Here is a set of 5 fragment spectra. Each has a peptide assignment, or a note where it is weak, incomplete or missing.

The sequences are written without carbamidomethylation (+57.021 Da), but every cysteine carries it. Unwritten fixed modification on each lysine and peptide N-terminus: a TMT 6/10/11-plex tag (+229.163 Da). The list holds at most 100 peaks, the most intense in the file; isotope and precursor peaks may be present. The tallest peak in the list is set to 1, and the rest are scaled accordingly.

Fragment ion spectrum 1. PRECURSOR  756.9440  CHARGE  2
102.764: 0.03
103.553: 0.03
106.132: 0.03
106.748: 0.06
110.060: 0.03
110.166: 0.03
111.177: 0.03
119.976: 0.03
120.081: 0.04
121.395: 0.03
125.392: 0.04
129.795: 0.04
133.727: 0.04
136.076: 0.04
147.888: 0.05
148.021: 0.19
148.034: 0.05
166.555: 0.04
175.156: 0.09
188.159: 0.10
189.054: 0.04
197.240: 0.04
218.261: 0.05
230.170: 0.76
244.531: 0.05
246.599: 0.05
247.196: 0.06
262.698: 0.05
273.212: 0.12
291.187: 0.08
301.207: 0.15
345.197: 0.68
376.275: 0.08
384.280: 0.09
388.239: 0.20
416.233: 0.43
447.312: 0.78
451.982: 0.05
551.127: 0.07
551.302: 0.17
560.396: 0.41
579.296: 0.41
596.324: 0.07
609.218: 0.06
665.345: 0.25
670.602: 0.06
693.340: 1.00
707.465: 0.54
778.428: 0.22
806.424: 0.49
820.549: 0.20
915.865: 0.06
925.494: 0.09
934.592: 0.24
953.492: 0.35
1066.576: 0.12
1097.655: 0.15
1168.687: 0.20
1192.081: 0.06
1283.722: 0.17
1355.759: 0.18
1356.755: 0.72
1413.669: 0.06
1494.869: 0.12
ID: DAYNIFLKA [99%]
Theoretical neutral mass: 1511.8754 Da | Precursor error: -1.3 ppm | Intensity explained: 69% | Protein's organism: Mus musculus | Stretches of unproven order: K8-A9
Matched peaks:
ion	m/z
y2+	447.312
y3+	560.396
y4+	707.465
y5+	820.549
y6+	934.592
y7+	1097.655
y8+	1168.687
b1+	345.197
b2+	416.233
b3+	579.296
b4+	693.340
b5+	806.424
b6+	953.492
b7+	1066.576
a2+	388.239
a3+	551.302
a4+	665.345
a5+	778.428
a6+	925.494
imm F	120.081
imm Y	136.076
tag ion	230.170

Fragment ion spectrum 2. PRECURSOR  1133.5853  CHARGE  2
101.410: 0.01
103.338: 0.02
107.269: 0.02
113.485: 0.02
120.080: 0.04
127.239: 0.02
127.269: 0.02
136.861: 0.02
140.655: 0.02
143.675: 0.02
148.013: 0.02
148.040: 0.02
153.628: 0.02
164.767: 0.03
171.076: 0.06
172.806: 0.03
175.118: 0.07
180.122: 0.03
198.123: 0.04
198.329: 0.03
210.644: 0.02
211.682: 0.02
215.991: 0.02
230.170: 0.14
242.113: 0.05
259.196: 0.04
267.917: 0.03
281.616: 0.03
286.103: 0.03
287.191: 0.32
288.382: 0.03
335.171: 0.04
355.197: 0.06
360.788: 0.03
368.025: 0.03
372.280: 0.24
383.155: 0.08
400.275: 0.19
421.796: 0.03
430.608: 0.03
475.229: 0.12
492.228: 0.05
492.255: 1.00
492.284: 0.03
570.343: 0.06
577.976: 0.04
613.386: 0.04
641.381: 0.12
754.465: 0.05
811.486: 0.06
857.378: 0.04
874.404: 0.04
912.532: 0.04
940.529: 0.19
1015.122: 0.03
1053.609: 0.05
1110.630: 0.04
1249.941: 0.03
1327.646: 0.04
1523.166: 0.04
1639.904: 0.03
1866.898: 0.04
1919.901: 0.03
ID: GLP[Oxidation]GALGEIGPQGPP[Oxidation]GDP[Oxidation]GFR [70%]
Matched peaks:
ion	m/z
y1+	175.118
y4+	492.255
y8+	874.404
y19+	1866.898
b1+	287.191
b2+	400.275
b4+	570.343
b5+	641.381
b6+	754.465
b7+	811.486
b8+	940.529
b9+	1053.609
b10+	1110.630
y4-NH3+	475.229
y8-NH3+	857.378
a1+	259.196
a2+	372.280
a5+	613.386
a8+	912.532
int P[Oxidation]G	171.076
int P[Oxidation]GA	242.113
int P[Oxidation]GD	286.103
int LP[Oxidation]GA	355.197
int PP[Oxidation]GD	383.155
imm F	120.080
tag ion	230.170

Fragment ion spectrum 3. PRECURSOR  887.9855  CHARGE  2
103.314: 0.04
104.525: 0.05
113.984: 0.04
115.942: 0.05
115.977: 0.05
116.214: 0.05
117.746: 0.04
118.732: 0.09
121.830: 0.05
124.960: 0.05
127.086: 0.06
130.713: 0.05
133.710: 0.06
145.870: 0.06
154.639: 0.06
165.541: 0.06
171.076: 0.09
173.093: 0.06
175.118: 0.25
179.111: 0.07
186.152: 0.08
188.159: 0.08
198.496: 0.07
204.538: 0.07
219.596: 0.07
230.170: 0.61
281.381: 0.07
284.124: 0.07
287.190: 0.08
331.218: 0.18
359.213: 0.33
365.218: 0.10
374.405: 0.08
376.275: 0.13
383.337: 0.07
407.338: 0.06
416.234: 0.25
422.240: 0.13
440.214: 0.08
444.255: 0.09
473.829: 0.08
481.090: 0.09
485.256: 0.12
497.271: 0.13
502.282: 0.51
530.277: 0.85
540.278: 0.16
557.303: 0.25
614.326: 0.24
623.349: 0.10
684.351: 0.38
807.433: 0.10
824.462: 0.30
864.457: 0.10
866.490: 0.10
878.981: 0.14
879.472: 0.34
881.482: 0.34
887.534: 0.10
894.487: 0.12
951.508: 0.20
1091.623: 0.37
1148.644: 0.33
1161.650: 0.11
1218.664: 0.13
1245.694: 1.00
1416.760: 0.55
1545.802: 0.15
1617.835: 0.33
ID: EGNPGPLGPIGP[Oxidation]P[Oxidation]GVR [75%]
Matched peaks:
ion	m/z
y1+	175.118
y4+	444.255
y5+	557.303
y6+	614.326
y8+	824.462
y9+	881.482
y11+	1091.623
y12+	1148.644
y13+	1245.694
y13++	623.349
y15+	1416.760
b1+	359.213
b2+	416.234
b3+	530.277
b5+	684.351
b7+	894.487
b8+	951.508
b10+	1161.650
b11+	1218.664
y5-NH3+	540.278
y8-NH3+	807.433
y9-NH3+	864.457
a1+	331.218
a3+	502.282
a7+	866.490
p-H2O++	878.981
p-NH3++	879.472
int GP[Oxidation]	171.076
int GP[Oxidation]P[Oxidation]	284.124
int PGPL	365.218
int PGPLG	422.240
tag ion	230.170

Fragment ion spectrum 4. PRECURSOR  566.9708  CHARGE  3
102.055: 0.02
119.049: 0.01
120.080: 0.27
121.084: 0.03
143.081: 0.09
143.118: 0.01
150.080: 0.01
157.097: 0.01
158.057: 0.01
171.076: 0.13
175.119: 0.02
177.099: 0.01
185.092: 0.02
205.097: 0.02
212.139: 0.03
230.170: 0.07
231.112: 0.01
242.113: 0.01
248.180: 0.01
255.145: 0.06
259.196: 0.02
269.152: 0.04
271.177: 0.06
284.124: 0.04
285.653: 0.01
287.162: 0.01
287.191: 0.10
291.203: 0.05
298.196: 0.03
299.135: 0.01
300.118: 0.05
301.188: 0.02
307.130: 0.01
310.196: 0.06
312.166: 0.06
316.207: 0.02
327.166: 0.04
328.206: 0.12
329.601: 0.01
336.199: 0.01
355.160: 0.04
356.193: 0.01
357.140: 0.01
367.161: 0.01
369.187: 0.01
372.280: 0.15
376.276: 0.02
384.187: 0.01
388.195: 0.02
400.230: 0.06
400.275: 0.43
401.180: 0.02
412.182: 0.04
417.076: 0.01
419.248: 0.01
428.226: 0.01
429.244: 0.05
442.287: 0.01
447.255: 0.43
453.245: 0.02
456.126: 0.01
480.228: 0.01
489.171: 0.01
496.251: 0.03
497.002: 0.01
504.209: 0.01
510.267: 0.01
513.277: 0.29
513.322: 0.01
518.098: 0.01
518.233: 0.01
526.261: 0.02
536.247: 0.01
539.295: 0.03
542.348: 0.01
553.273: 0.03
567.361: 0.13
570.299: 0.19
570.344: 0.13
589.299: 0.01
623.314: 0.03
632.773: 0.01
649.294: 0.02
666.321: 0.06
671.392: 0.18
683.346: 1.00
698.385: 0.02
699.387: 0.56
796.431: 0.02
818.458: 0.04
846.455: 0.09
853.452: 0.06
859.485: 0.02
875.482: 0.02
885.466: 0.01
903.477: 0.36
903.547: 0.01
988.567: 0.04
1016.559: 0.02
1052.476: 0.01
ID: GLP[Oxidation]GEFGLP[Oxidation]GP[Oxidation]AGPR [75%]
Matched peaks:
ion	m/z
y1+	175.119
y4+	400.230
y5+	513.277
y6+	570.299
y6++	285.653
y7+	683.346
y8+	796.431
y9+	853.452
b1+	287.191
b2+	400.275
b3+	513.322
b4+	570.344
b5+	699.387
b6+	846.455
b7+	903.477
b8+	1016.559
y2-NH3+	255.145
y3-NH3+	312.166
y5-NH3+	496.251
y6-NH3+	553.273
y7-NH3+	666.321
b7-H2O+	885.466
a1+	259.196
a2+	372.280
a4+	542.348
a5+	671.392
a6+	818.458
a7+	875.482
a8+	988.567
int P[Oxidation]G-CO	143.081
int P[Oxidation]A-CO	157.097
int P[Oxidation]G	171.076
int P[Oxidation]A	185.092
int FG	205.097
int GP[Oxidation]A	242.113
int P[Oxidation]GP[Oxidation]	284.124
int GP[Oxidation]AG	299.135
int P[Oxidation]GE	300.118
int P[Oxidation]GP[Oxidation]A	355.160
int P[Oxidation]GP[Oxidation]AG	412.182
int P[Oxidation]GEFG	504.209
imm E	102.055
imm F	120.080
tag ion	230.170
imm F iso1	121.084

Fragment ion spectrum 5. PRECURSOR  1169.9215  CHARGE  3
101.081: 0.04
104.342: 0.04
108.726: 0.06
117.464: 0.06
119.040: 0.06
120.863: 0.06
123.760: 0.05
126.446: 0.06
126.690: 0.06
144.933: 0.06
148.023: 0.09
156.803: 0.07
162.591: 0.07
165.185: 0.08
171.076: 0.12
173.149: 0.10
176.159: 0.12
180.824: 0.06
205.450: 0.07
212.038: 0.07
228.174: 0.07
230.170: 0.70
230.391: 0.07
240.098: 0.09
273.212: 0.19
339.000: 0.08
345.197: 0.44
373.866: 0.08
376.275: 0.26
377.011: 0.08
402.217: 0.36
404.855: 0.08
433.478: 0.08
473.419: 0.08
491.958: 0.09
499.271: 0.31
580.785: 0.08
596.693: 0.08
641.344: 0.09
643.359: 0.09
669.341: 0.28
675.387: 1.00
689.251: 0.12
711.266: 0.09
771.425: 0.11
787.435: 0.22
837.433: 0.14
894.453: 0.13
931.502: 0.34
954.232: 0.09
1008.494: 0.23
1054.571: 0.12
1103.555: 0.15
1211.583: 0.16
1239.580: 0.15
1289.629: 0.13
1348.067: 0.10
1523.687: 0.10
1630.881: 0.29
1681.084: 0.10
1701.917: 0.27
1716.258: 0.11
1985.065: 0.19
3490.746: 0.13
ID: DGPP[Oxidation]GPAGNSGSP[Oxidation]GNP[Oxidation]GIAGP[Oxidation]KGDAGQP[Oxidation]GEK [75%]
Matched peaks:
ion	m/z
y1+	376.275
y4+	675.387
y7+	931.502
y9+	1103.555
y11++	787.435
y12+	1630.881
y13+	1701.917
y16+	1985.065
b1+	345.197
b2+	402.217
b3+	499.271
b5+	669.341
b7+	837.433
b8+	894.453
b9+	1008.494
b12+	1239.580
b15+	1523.687
a5+	641.344
a12+	1211.583
int P[Oxidation]G	171.076
int P[Oxidation]KGD	643.359
int P[Oxidation]KGDAG	771.425
tag ion	230.170

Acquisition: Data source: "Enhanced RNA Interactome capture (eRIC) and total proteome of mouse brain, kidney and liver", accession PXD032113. Species: Mus musculus. Ex vivo enhanced RNA interactome capture (eRIC) was used to define the RNA-bound proteomes of mouse brain, kidney and liver, comparing UV-crosslinked organ cryosections with non-crosslinked controls and with the total proteome input. Enzyme: trypsin. Note that the instrument was Orbitrap Fusion Lumos.